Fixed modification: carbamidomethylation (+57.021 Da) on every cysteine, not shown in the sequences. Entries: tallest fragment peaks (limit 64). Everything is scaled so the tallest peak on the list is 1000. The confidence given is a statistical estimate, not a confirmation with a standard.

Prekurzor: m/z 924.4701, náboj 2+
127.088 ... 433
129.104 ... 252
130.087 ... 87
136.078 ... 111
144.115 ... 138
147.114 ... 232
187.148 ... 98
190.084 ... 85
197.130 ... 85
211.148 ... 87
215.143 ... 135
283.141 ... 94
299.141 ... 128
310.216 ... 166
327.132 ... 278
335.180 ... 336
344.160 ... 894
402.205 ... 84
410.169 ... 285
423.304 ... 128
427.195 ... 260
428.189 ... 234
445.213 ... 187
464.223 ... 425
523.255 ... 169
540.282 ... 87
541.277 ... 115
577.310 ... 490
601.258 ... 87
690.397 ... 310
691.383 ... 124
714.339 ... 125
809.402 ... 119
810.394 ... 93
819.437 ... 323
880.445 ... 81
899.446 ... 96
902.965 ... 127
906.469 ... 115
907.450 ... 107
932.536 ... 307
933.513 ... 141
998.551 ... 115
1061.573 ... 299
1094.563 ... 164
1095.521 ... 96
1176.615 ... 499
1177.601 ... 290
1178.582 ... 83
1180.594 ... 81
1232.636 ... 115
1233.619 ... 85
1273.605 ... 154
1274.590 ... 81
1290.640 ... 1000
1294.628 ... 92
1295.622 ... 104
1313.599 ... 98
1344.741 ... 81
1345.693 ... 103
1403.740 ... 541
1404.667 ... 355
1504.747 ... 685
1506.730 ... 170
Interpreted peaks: 147.114 [y1 +K]; 335.180 [y3 +GM]; 464.223 [y4 +E]; 577.310 [y5 +I]; 690.397 [y6 +I]; 819.437 [y7 +E]; 932.536 [y8 +L]; 1061.573 [y9 +E]; 1290.640 [y11 +ND]; 1403.740 [y12 +L]; 344.160 [b3 +DGK(+43.01)]; 445.213 [b4 +T]; 129.104 [y1-H2O]; 130.087 [y1-NH3]; 1273.605 [y11-NH3]; 327.132 [b3-NH3]; 427.195 [b4-H2O]; 428.189 [b4-NH3]; 540.282 [b5-H2O]; 541.277 [b5-NH3]; 187.148 [TL-CO internal]; 197.130 [TL-H2O internal]; 215.143 [TL internal]
Putative IDs:
  DGK(+43.01)TLNDELEIIEGMK (90%)
Chemical formula: C77H130N20O30S
Precursor error: +14.8 ppm
Share of listed intensity explained: 53%
Bonds covered: 11 of 15
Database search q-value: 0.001
Protein: 60 kDa heat shock protein, mitochondrial (HSPD1, P10809)
Organism: Homo sapiens
Order taken from the database: D1-K3, N6-D7, G14-M15

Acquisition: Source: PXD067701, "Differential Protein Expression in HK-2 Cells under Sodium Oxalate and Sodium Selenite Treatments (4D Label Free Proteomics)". The sample was obtained from Homo sapiens. Recorded for this sample: strain: HK-2; material: cells. enzyme=trypsin. Instrument: Q Exactive, HCD.